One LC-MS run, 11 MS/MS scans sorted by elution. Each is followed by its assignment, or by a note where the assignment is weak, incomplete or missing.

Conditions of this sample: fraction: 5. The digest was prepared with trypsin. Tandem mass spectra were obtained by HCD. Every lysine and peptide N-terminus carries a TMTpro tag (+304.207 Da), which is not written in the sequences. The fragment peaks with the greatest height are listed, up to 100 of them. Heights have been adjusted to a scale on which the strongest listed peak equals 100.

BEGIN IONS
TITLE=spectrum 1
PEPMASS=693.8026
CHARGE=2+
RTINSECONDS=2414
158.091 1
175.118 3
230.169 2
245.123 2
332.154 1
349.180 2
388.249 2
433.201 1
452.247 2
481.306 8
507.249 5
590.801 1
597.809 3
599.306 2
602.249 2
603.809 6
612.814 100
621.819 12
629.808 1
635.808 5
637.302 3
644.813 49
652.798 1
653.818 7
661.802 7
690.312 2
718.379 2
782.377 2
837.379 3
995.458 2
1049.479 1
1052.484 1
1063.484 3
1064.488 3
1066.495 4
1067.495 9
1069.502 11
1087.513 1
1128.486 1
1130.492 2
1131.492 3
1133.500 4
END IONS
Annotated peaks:
y1-NH3 158.091
y1 175.118
y2-NH3 245.123
y3-NH3 332.154
y3 349.180
y4-NH3 433.201
b1 452.247
y5 507.249
precursor-H3PO4^2 644.813
precursor-CH4SO^2 661.802
y8-H3PO4 690.312
b5-H3PO4 782.377
y9-H3PO4 837.379
Sequences that fit:
* M(ox)FGGS(ph)GTSSR (confidence 0.80)
* none of these (confidence 0.20)
Observed mass: 1385.591 Da

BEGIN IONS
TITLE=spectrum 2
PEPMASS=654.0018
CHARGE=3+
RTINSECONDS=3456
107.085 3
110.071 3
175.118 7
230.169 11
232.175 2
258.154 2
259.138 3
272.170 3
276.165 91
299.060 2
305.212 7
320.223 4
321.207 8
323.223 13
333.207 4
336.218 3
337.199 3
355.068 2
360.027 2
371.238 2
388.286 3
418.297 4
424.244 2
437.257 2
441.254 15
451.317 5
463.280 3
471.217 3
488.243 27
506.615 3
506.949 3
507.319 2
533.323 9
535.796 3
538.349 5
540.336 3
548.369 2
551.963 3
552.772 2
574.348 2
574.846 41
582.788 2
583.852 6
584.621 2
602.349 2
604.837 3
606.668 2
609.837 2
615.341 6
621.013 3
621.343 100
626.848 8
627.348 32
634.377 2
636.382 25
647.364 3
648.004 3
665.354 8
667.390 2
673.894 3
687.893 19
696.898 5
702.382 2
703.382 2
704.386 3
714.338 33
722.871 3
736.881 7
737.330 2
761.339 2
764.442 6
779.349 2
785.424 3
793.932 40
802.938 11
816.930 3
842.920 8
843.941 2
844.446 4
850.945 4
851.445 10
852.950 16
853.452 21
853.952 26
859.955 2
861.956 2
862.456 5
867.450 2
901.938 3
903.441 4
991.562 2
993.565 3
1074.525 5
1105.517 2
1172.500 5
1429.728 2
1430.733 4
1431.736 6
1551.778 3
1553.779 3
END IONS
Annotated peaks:
y1 175.118
y2-H2O 258.154
y2-NH3 259.138
y2 276.165
tag ion 305.212
b1 418.297
y4-NH3 471.217
y4 488.243
b2 533.323
b4^2 540.336
b5-H3PO4^2 574.846
precursor-H3PO4^3 621.343
b3 647.364
precursor-H2O^3 648.004
y9-H3PO4^2 665.354
b7-H3PO4^2 687.893
y6 714.338
y10-H3PO4^2 722.871
b7^2 736.881
b9-H3PO4^2 793.932
b9^2 842.920
Sequences that fit:
* LDNKS(ph)PEPDTR (confidence 0.99)
Chemical formula: C68[13C]14H137N18[15N]4O30P | Calculated mass: 1958.9960 Da | Cleavages seen: 8 of 10 | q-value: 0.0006 | Observed mass: 1958.984 Da

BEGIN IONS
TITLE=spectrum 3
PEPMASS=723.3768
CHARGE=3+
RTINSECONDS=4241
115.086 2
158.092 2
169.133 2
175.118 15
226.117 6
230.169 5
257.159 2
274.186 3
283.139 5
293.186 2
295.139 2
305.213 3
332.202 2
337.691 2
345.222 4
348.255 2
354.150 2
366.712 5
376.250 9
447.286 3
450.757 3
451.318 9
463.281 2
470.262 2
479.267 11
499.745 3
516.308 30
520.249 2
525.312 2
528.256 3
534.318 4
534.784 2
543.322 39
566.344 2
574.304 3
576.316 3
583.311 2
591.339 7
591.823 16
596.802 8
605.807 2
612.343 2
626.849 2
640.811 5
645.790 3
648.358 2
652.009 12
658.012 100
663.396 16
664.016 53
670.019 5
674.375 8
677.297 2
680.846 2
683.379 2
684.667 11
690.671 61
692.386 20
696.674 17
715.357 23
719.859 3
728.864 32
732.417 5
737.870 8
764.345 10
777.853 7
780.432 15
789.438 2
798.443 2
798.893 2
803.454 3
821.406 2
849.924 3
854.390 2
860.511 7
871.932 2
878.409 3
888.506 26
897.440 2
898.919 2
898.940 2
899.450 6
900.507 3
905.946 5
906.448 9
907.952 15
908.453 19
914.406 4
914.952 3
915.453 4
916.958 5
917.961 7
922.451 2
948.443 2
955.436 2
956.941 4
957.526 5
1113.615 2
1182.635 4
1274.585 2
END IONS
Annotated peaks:
int(GPA) 226.117
int(PQG) 283.139
tag ion 305.213
y3^2 332.202
a1 348.255
y4-H3PO4^2 366.712
b1 376.250
y6-H3PO4^2 450.757
y1 451.318
b2 463.281
y7-H3PO4^2 479.267
y6^2 499.745
y7^2 528.256
y2 566.344
b3 591.339
y9-H3PO4^2 591.823
y9^2 640.811
y3 663.396
b4-H2O 674.375
b4 692.386
y4-H3PO4 732.417
b5 789.438
y5-H3PO4 803.454
a6 860.511
b6 888.506
y6-H3PO4 900.507
y7-H3PO4 957.526
b8 1113.615
y9-H3PO4 1182.635
Sequences that fit:
* ASQTPVPQGPAS(ph)PDK (confidence 0.99)
Chemical formula: C79[13C]14H153N20[15N]4O32P | Calculated mass: 2167.1171 Da | Cleavages seen: 11 of 14 | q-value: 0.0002 | Observed mass: 2167.109 Da

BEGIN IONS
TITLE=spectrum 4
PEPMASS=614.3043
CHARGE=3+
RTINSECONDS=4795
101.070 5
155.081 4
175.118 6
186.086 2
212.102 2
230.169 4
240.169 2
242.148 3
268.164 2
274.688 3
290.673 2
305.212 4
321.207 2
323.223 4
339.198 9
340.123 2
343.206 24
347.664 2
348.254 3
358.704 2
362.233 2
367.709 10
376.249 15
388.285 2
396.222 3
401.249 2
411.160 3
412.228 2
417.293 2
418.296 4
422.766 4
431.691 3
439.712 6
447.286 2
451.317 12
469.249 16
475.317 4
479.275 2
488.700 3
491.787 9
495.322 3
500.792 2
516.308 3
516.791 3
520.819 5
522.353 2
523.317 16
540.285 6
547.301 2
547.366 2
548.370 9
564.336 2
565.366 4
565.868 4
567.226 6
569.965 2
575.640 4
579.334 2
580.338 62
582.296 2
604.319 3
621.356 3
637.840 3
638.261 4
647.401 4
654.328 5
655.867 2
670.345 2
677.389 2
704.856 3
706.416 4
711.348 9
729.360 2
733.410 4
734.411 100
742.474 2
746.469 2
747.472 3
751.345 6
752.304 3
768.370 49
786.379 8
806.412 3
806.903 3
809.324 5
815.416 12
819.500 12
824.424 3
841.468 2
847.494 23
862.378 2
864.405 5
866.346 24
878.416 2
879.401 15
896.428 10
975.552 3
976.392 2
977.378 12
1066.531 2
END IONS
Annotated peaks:
immonium Q 101.070
int(GP) 155.081
y1 175.118
int(QG) 186.086
int(GPG) 212.102
int(LQ) 242.148
int(PGL) 268.164
tag ion 305.212
y3 343.206
a1 348.254
b1 376.249
int(PGLQ) 396.222
y4-H3PO4 412.228
y5-H3PO4 469.249
y10-H2O^2 488.700
a2 495.322
b2 523.317
y6-H3PO4 540.285
y5 567.226
b3 580.338
y13-H3PO4^2 582.296
y6 638.261
y7-H3PO4 654.328
b4 677.389
a5 706.416
y8-H3PO4 711.348
b5 734.411
y7 752.304
y9-H3PO4 768.370
y8 809.324
a6 819.500
b6 847.494
y9 866.346
y10-H3PO4 896.428
b7 975.552
y10-H2O 976.392
y10-NH3 977.378
y12-H3PO4 1066.531
Sequences that fit:
* AFGPGLQGGNAGS(ph)PAR (confidence 0.99)
Chemical formula: C70[13C]7H123N22[15N]2O26P | Calculated mass: 1839.8954 Da | Cleavages seen: 13 of 15 | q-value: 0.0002 | Observed mass: 1839.891 Da

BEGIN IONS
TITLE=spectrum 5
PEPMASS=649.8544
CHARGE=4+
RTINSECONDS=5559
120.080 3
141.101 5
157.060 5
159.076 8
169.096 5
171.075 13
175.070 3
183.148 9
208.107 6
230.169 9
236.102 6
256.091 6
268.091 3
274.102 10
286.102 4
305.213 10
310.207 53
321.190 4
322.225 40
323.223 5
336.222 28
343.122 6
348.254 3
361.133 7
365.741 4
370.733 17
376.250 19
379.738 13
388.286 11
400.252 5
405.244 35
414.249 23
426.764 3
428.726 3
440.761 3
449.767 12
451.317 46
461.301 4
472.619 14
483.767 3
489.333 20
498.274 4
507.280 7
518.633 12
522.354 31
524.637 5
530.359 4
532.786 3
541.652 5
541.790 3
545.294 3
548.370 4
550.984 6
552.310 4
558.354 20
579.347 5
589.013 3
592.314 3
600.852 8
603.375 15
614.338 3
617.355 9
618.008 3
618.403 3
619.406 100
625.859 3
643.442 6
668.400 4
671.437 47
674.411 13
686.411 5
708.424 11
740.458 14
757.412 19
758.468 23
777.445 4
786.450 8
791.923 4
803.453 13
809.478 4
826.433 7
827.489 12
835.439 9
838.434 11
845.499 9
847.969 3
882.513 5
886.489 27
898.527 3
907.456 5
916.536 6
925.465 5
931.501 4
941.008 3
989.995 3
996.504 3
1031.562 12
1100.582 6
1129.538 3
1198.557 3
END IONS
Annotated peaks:
tag ion 305.213
y3^2 310.207
a1 348.254
b1 376.250
y1 451.317
b2 489.333
y2 522.354
b3 603.375
y3 619.406
b4 674.411
b8-H3PO4^2 708.424
b8^2 757.412
b9-H2O^2 791.923
b5 803.453
b10-H3PO4^2 835.439
b6-H3PO4 886.489
Sequences that fit:
* ALNAET(ph)PKSS(ph)PLPAK (confidence 0.65)
* ALNAET(ph)PKS(ph)SPLPAK (confidence 0.30)
Same sequence; the site is what is uncertain.
Observed mass: 2595.388 Da

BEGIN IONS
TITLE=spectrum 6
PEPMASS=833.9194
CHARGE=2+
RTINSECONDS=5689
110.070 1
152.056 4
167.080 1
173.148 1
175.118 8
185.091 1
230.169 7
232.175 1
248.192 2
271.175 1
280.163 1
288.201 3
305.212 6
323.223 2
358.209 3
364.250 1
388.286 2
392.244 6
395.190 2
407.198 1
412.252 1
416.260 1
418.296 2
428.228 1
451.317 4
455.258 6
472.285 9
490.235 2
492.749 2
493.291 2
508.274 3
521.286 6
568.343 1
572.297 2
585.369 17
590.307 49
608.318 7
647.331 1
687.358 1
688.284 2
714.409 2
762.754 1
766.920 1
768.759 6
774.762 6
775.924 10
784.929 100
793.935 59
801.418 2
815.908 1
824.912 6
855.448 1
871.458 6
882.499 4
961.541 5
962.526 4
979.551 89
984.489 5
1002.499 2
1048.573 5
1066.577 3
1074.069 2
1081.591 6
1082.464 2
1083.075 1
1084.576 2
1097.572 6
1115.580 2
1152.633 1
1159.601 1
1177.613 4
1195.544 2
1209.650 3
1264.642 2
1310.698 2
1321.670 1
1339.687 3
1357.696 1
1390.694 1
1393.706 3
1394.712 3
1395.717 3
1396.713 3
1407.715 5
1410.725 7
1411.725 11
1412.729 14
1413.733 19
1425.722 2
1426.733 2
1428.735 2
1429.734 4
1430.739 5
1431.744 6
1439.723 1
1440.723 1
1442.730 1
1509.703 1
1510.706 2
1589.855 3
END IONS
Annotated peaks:
int(PS-H2O) 167.080
y1 175.118
int(PS) 185.091
y2-NH3 271.175
y2 288.201
tag ion 305.212
y3-NH3 358.209
a1 364.250
b1 392.244
int(PPAE) 395.190
y4-NH3 455.258
y4 472.285
a2 493.291
int(PPAEL) 508.274
b2 521.286
y5-NH3 568.343
y5 585.369
b3-H3PO4 590.307
b4-H3PO4 687.358
b3 688.284
y6 714.409
precursor-H3PO4^2 784.929
precursor-H2O^2 824.912
b6-H3PO4 855.448
y8 882.499
y9-H2O 961.541
y9-NH3 962.526
y9 979.551
b7-H3PO4 984.489
y10-H3PO4 1048.573
b7 1082.464
b8-H3PO4 1097.572
y11-H3PO4 1177.613
b8 1195.544
Sequences that fit:
* SES(ph)PPAELPSLR (confidence 0.99)
Chemical formula: C63[13C]7H117N16[15N]2O26P | Calculated mass: 1665.8300 Da | Cleavages seen: 9 of 11 | Observed mass: 1665.824 Da

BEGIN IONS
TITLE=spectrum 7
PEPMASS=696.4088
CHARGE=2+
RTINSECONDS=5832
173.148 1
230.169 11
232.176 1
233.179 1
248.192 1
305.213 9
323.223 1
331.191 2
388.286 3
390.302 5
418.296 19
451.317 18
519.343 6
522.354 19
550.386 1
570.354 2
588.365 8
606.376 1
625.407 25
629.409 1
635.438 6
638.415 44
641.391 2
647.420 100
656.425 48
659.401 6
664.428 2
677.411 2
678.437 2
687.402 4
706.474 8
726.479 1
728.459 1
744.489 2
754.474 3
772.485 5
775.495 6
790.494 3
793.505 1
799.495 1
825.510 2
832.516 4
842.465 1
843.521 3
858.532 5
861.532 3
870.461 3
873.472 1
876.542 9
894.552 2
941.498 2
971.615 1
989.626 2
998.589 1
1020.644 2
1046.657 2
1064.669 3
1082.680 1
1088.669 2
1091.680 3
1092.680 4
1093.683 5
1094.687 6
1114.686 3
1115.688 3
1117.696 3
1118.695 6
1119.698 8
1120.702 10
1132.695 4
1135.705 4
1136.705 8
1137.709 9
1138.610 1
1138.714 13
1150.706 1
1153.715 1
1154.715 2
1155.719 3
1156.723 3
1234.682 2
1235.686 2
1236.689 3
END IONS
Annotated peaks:
tag ion 305.213
a1 390.302
b1 418.296
y1 451.317
b2 519.343
y2 522.354
b3-H3PO4 588.365
y3 635.438
precursor-H3PO4^2 647.420
b4-H3PO4 659.401
precursor-H2O^2 687.402
y4 706.474
b5-H3PO4 772.485
y5-H3PO4 775.495
a5 842.465
b6-H3PO4 843.521
b5 870.461
y5 873.472
y6-H3PO4 876.542
b6 941.498
Sequences that fit:
* LTS(ph)AIAK (confidence 0.30)
* LTS(ph)ALAK (confidence 0.30)
* ITS(ph)AIAK (confidence 0.30)
These differ only by I and L, which have the same mass.
Observed mass: 1390.803 Da

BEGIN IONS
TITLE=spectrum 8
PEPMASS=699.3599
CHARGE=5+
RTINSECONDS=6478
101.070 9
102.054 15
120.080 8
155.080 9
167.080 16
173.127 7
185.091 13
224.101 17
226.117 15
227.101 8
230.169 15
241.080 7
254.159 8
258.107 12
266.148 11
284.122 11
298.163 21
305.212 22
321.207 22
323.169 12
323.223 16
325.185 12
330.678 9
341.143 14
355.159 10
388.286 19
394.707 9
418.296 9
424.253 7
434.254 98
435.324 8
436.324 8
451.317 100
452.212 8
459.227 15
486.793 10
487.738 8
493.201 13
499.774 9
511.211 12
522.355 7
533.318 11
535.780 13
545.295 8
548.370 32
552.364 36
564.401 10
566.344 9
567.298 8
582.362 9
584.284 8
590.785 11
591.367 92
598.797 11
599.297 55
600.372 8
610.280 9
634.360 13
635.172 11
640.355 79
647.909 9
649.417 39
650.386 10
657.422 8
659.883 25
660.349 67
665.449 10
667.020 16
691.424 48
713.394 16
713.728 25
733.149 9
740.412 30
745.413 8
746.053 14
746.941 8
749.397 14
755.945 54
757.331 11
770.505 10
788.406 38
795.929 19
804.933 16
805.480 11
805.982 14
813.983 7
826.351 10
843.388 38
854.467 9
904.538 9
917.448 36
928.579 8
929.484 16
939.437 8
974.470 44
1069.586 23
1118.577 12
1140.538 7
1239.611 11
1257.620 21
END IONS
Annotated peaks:
immonium Q 101.070
immonium E 102.054
int(GP) 155.080
int(PS-H2O) 167.080
int(PS) 185.091
int(PE) 227.101
int(PR) 254.159
int(EQ) 258.107
int(EGP) 284.122
tag ion 305.212
int(PGEG) 341.143
int(PEQ) 355.159
b1 434.254
y1 451.317
y2 552.364
y8-H3PO4^2 591.367
y8^2 640.355
y9-H3PO4^2 647.909
y3 649.417
b3 660.349
y10-H3PO4^2 691.424
y10^2 740.412
y18^3 746.053
y11-H3PO4^2 755.945
b4 788.406
y11-H2O^2 795.929
y11^2 804.933
y12-H3PO4^2 805.480
y12-H3PO4^2 isotope 805.982
y12^2 854.467
b5 917.448
y6-H3PO4 928.579
b6 974.470
y18-H3PO4^2 1069.586
y18^2 1118.577
b8-H2O 1140.538
b9-H2O 1239.611
b9 1257.620
Sequences that fit:
* EPEQEGPSVPGEGSTVESLPRPLS(ph)PTK (confidence 0.95)
Chemical formula: C136[13C]14H245N34[15N]4O54P | Calculated mass: 3491.7682 Da | Cleavages seen: 13 of 26 | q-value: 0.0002 | Observed mass: 3491.763 Da

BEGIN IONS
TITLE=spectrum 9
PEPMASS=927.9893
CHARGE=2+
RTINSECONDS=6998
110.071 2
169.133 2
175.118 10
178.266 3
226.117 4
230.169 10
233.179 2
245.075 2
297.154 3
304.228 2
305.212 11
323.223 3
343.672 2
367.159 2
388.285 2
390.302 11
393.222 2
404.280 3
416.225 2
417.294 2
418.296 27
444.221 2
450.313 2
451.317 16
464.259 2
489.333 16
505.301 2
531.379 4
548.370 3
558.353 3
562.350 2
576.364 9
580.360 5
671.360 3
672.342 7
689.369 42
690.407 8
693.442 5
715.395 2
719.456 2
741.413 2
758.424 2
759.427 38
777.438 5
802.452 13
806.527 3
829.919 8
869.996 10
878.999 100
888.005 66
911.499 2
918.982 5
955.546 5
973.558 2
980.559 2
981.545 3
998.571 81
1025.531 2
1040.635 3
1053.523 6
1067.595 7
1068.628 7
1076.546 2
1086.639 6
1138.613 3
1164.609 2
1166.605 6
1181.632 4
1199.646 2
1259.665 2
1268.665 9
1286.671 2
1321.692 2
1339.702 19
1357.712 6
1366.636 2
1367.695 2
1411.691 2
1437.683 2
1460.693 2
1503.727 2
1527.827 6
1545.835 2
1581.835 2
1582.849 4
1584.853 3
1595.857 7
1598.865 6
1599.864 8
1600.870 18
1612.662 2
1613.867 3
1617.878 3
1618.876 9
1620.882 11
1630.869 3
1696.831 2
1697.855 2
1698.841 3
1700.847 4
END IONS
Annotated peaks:
y1 175.118
int(PQ) 226.117
int(PQA) 297.154
tag ion 305.212
a1 390.302
y3 393.222
b1 418.296
int(PQAF) 444.221
y4 464.259
b2 489.333
a3 548.370
b3-H2O 558.353
b3 576.364
y6-NH3 672.342
y6 689.369
b4 690.407
b5-H3PO4 759.427
y7 802.452
precursor-H3PO4^2 878.999
precursor-H2O^2 918.982
b7-H3PO4 955.546
y9-NH3 981.545
y9 998.571
a7 1025.531
b7 1053.523
y10-H3PO4 1067.595
b8-H3PO4 1068.628
a8 1138.613
b8 1166.605
y11-H3PO4 1181.632
y12-H3PO4 1268.665
y13-H3PO4 1339.702
y12 1366.636
y13 1437.683
Sequences that fit:
* LASNS(ph)PVLPQAFAR (confidence 0.99)
Chemical formula: C74[13C]7H133N20[15N]2O25P | Calculated mass: 1853.9725 Da | Cleavages seen: 10 of 13 | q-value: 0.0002 | Observed mass: 1853.964 Da

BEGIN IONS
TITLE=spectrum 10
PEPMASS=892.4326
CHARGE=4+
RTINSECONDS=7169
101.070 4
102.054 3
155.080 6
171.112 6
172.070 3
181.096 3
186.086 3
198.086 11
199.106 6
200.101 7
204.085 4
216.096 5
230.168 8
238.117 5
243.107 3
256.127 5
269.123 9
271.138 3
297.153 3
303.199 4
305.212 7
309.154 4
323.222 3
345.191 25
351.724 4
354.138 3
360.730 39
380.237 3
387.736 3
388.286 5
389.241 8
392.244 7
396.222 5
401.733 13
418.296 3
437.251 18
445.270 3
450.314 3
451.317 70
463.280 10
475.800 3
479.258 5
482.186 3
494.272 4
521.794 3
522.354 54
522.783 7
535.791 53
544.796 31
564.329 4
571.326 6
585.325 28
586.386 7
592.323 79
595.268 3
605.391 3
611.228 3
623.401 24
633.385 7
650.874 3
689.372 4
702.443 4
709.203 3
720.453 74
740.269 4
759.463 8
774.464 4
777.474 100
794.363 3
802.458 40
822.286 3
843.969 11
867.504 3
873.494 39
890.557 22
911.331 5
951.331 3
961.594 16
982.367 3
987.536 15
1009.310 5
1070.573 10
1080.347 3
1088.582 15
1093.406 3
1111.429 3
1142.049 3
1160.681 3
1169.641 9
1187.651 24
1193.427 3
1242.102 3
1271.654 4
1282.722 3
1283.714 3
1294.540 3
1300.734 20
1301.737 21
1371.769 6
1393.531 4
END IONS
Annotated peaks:
immonium Q 101.070
immonium E 102.054
int(GP) 155.080
int(LG) 171.112
int(GN) 172.070
int(PT-H2O) 181.096
int(AN) 186.086
int(NT-H2O) 198.086
int(PT) 199.106
int(AQ) 200.101
int(NT) 216.096
int(GPT-H2O) 238.117
int(GNA) 243.107
int(GPT) 256.127
int(AQA) 271.138
y3-H2O^2 303.199
tag ion 305.212
y4-H2O^2 351.724
y4^2 360.730
y5-H2O^2 380.237
y5^2 389.241
b1 392.244
int(PLAN) 396.222
b2-H2O 445.270
y1 451.317
b2 463.280
y2 522.354
a3 564.329
b3 592.323
y3-H2O 605.391
y3 623.401
b4 689.372
y4-H2O 702.443
y4 720.453
y5-H2O 759.463
a5 774.464
y5 777.474
b5 802.458
b6 873.494
y6 890.557
y7 961.594
b7 987.536
b8-H2O 1070.573
b8 1088.582
y9 1160.681
b9-H2O 1169.641
b9 1187.651
b10-H2O 1282.722
b10-NH3 1283.714
b10 1300.734
b10 isotope 1301.737
b11 1371.769
Sequences that fit:
* SAEPLANTVLAS(ph)ET(ph)EEEGNAQALGPTAK (confidence 0.90)
Chemical formula: C133[13C]14H244N34[15N]4O59P2 | Calculated mass: 3565.7087 Da | Cleavages seen: 19 of 27 | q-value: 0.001 | Observed mass: 3565.701 Da

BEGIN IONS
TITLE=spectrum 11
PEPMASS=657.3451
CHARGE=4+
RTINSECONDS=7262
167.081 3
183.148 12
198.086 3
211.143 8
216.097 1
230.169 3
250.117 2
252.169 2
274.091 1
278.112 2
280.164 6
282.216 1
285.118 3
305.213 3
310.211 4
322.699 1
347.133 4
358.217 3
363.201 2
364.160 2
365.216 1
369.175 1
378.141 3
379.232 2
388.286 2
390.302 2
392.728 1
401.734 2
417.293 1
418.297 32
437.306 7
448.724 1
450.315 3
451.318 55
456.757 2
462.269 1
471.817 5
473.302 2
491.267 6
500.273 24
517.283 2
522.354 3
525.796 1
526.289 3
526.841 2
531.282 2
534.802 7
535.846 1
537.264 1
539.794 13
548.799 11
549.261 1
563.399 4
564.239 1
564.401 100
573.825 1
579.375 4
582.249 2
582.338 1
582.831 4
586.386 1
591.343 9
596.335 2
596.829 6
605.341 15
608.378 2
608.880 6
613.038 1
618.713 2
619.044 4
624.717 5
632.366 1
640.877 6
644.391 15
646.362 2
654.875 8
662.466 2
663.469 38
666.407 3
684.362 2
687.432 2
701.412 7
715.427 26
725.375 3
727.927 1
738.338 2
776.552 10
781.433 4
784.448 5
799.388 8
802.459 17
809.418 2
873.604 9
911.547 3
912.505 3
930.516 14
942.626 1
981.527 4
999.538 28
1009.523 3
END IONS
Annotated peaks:
tag ion 305.213
y1 451.318
b2-H3PO4 473.302
y2 522.354
y3 579.375
b3-H3PO4 586.386
y4 666.407
b3 684.362
b4-H3PO4 701.412
y12^2 725.375
y5 781.433
b4 799.388
y14^2 809.418
b6-H3PO4 911.547
a6 981.527
b6 1009.523
Sequences that fit:
* S(ph)VIDPIPAPVGDSNVDSGAK (confidence 0.80)
* none of these (confidence 0.20)
Observed mass: 2625.351 Da